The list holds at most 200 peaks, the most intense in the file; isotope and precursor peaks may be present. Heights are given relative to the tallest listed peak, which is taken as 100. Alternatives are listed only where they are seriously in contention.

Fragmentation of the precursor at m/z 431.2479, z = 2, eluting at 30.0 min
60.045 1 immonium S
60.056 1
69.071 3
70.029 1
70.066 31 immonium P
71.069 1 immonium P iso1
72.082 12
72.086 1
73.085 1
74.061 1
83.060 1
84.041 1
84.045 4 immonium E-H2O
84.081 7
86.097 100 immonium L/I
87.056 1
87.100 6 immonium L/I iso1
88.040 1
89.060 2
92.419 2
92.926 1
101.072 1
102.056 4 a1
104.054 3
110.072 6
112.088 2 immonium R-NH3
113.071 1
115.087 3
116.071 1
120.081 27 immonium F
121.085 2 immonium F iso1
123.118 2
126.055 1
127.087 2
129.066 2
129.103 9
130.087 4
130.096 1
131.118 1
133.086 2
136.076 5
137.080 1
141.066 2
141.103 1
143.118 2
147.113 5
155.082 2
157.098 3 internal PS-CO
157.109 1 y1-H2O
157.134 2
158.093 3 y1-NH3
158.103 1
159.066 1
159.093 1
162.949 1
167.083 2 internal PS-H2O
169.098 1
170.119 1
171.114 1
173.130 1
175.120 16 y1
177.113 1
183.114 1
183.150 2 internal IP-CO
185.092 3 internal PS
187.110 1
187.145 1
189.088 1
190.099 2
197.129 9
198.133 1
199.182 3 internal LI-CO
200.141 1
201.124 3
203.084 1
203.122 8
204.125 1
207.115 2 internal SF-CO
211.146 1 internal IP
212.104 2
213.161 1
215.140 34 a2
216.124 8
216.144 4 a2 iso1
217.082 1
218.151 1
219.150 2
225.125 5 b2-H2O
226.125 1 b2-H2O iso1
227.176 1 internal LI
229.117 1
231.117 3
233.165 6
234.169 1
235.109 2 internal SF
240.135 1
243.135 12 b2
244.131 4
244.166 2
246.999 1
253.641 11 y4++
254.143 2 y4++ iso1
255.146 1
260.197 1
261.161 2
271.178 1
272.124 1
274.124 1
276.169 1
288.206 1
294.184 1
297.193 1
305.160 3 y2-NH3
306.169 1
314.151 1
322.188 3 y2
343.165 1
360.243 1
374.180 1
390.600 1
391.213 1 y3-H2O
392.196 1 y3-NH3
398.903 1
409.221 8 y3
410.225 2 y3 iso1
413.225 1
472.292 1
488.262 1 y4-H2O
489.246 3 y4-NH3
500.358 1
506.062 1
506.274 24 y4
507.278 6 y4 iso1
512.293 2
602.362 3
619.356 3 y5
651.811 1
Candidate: ELIPSFR (almost certain)
Elemental formula: C40H64N10O11; Calculated monoisotopic mass: 860.4756 Da; Error: +6.5 ppm; Share of listed intensity explained: 64%; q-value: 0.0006; Source protein: Complement C3 (C3, P12387); Protein positions: 522-528; Organism: Cavia porcellus; Order not fixed by the main ion series: E1-L2

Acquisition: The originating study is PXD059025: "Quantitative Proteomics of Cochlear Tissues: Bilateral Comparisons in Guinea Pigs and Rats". Species in the dataset: Rattus norvegicus and Cavia porcellus. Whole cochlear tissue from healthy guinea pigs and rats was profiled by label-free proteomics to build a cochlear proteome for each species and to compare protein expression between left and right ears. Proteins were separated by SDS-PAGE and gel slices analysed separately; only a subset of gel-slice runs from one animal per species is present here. The proteins were cleaved with trypsin. The instrument in this experiment was Q Exactive; ions were fragmented by HCD.